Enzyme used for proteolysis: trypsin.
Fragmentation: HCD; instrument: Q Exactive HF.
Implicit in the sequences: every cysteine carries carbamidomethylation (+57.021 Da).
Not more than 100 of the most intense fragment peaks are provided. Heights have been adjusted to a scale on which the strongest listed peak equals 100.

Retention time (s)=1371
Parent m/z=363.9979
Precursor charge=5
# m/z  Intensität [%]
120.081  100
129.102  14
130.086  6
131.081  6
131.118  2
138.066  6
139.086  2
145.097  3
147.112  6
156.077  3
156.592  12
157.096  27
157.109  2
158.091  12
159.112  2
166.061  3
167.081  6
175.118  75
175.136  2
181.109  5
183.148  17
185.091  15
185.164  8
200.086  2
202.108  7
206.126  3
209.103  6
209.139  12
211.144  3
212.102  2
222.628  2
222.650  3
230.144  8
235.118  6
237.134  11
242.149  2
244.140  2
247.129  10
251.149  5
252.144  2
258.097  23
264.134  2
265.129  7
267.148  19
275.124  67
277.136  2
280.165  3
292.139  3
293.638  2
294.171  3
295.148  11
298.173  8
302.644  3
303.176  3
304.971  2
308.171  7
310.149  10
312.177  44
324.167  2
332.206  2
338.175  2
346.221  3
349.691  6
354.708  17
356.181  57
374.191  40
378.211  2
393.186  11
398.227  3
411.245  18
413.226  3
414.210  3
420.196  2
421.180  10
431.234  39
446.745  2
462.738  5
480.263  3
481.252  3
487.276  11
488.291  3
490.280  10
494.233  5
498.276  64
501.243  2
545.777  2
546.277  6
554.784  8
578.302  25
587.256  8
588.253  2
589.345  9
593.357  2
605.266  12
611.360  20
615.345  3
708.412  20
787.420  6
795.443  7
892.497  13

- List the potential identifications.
  - HHVLQTAHPSPLSVHR: 99%

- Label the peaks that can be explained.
  b2^2 (138.066), y2^2 (156.592), int(PS-CO) (157.096), y1-H2O (157.109), y1-NH3 (158.091), int(PS-H2O) (167.081), y1 (175.118), int(AH-CO) (181.109), int(PL-CO) (183.148), int(PS) (185.091), y3^2 (206.126), int(AH) (209.103), int(HV-CO) (209.139), int(PL) (211.144), int(HP) (235.118), int(HV) (237.134), int(LQ) (242.149), b4^2 (244.140), a2 (247.129), b2 (275.124), int(TAH-H2O) (292.139), y2-NH3 (295.148), y8^3 (298.173), b5^2 (308.171), int(TAH) (310.149), y2 (312.177), int(SVH) (324.167), b6-H2O^2 (349.691), y6^2 (354.708), b3-H2O (356.181), b3 (374.191), int(AHPS) (393.186), y7^2 (398.227), y3 (411.245), b8^2 (462.738), y4-H2O (480.263), y4-NH3 (481.252), b4 (487.276), y4 (498.276), b10-H2O^2 (545.777), b10^2 (554.784), y5 (611.360), y6 (708.412), b7 (787.420), y7 (795.443), y8 (892.497)